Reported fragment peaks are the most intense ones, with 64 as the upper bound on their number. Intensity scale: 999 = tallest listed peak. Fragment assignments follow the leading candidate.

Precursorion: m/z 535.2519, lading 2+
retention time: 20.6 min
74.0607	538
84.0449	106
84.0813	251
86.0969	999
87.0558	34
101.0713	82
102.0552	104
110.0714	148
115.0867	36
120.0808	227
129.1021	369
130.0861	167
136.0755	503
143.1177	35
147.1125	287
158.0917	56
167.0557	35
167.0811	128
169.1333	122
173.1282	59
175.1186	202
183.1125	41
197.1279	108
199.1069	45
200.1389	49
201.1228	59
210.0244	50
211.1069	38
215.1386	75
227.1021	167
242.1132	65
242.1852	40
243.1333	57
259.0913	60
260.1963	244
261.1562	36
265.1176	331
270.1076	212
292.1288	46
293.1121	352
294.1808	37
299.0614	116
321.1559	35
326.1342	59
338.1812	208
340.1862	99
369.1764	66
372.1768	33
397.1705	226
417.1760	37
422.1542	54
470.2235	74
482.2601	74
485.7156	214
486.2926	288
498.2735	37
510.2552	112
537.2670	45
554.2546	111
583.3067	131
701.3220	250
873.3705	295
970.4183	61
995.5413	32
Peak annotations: 175.1186 = y1 +R, 338.1812 = y2 +Y, 554.2546 = y4 +SE, 701.3220 = y5 +F, 873.3705 = y6 +D[Carbamidomethyl], 970.4183 = y7 +P, 485.7156 = y7++, 197.1279 = b2 +VP, 369.1764 = b3 +D[Carbamidomethyl], 158.0917 = y1-NH3, 321.1559 = y2-NH3, 169.1333 = a2, 417.1760 = int PD[Carbamidomethyl]F, 84.0449 = imm. E-H2O, 102.0552 = imm. E, 120.0808 = imm. F, 136.0755 = imm. Y
Hits:
1. VPD[Carbamidomethyl]FSEYR (confidence 0.90)
Molecular formula: C48H68N12O16
Calculated mass: 1068.4876 Da
Mass error: +1.5 ppm
Cleavages seen: 6 of 7
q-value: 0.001
Neutral mass: 1068.489 Da
Order not fixed by the main ion series: S5-E6

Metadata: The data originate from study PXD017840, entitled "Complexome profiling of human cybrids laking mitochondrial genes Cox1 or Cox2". Source organism: Homo sapiens. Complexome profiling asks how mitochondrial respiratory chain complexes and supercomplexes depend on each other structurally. Experimental condition: run type: fraction series; strain: 143B osteosarcoma-derived cybrid; genotype: lacking mitochondrial MT-CO1 (Cox1); extract: blue-native gel slice, in-gel tryptic digest; fraction: 31. The digestion used trypsin. Fragmentation by HCD; spectra measured on Q Exactive.